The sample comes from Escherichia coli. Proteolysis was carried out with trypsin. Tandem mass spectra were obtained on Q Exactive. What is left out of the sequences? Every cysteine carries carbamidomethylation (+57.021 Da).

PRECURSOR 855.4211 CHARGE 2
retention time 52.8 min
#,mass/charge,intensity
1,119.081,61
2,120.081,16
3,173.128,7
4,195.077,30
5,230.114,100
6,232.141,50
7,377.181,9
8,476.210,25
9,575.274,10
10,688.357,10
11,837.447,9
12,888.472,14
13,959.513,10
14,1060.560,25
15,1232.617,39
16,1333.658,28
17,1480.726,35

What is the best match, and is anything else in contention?
#1 TQFTGDTASLLVEN[+0.9840]GR [very strong]

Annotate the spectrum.
120.08 → F immonium
230.11 → b2
232.14 → y2
377.18 → b3
476.21 → y4
575.27 → y5
688.36 → y6
888.47 → y8
959.51 → y9
1060.56 → y10
1232.62 → y12
1333.66 → y13
1480.73 → y14

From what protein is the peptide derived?
Outer membrane protein assembly factor BamC (bamC, P0A903), residues 97 to 112.

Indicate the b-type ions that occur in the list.
b2 and b3.

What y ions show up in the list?
y2, y4, y5, y6, y8, y9, y10, y12, y13 and y14.

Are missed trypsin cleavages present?
None.